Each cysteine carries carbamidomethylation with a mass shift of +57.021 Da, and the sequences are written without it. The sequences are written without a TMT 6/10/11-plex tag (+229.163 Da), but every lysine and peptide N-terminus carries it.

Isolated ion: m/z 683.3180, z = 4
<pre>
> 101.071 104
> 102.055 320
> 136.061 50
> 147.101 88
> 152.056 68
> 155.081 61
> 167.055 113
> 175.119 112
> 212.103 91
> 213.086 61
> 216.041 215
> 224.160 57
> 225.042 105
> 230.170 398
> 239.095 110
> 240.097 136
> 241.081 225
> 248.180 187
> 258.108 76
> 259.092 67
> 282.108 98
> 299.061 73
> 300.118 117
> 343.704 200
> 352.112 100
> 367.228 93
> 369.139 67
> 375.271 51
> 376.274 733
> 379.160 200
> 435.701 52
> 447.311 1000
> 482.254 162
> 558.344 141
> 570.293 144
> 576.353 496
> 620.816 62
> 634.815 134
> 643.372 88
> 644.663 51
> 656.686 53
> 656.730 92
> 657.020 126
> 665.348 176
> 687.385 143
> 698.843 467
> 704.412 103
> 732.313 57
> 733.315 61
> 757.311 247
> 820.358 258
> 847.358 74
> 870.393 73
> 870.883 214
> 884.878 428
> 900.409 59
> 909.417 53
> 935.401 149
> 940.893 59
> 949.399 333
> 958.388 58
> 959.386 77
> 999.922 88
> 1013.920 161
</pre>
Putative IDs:
1. HDCDLLREQY(ph)EEEQEAK | 0.99
PTMs: phosphorylation on Y10 | Formula: C106[13C]8H179N28[15N]2O43PS | Theoretical neutral mass: 2729.2410 Da | Precursor mass error: +0.7 ppm | Share of listed intensity explained: 70% | Bond coverage: 14 of 16 | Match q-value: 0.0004 | Order not fixed by the main ion series: C3-D4, L6-R7
Matched peaks:
<pre>
> 101.071 104 immonium Q
> 102.055 320 immonium E
> 136.061 50 unassigned
> 147.101 88 unassigned
> 152.056 68 unassigned
> 155.081 61 unassigned
> 167.055 113 unassigned
> 175.119 112 unassigned
> 212.103 91 unassigned
> 213.086 61 unassigned
> 216.041 215 immonium Y(ph)
> 224.160 57 y2^2
> 225.042 105 unassigned
> 230.170 398 whole tag
> 239.095 110 unassigned
> 240.097 136 int EQ-H2O
> 241.081 225 int EE-H2O
> 248.180 187 unassigned
> 258.108 76 int EQ
> 259.092 67 int EE
> 282.108 98 unassigned
> 299.061 73 unassigned
> 300.118 117 unassigned
> 343.704 200 y4-H2O^2
> 352.112 100 unassigned
> 367.228 93 b1
> 369.139 67 unassigned
> 375.271 51 unassigned
> 376.274 733 y1
> 379.160 200 b4^2
> 435.701 52 b5^2
> 447.311 1000 y2
> 482.254 162 b2
> 558.344 141 y3-H2O
> 570.293 144 b7^2
> 576.353 496 y3
> 620.816 62 unassigned
> 634.815 134 b8^2
> 643.372 88 unassigned
> 644.663 51 unassigned
> 656.686 53 unassigned
> 656.730 92 unassigned
> 657.020 126 unassigned
> 665.348 176 unassigned
> 687.385 143 y4-NH3
> 698.843 467 b9^2
> 704.412 103 y4
> 732.313 57 unassigned
> 733.315 61 unassigned
> 757.311 247 b4
> 820.358 258 b10^2
> 847.358 74 unassigned
> 870.393 73 b5
> 870.883 214 unassigned
> 884.878 428 b11^2
> 900.409 59 unassigned
> 909.417 53 unassigned
> 935.401 149 unassigned
> 940.893 59 b12-NH3^2
> 949.399 333 b12^2
> 958.388 58 unassigned
> 959.386 77 unassigned
> 999.922 88 unassigned
> 1013.920 161 b13^2
</pre>

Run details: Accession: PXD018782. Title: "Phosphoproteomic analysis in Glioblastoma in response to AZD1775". Sample origin: Homo sapiens. Conditions of this sample: strain: patient-derived xenograft line GBM12; material: glioblastoma xenograft tumour tissue; health: glioblastoma; method: TMT5plex labelling. Proteolysis: trypsin. The fragments were produced by HCD.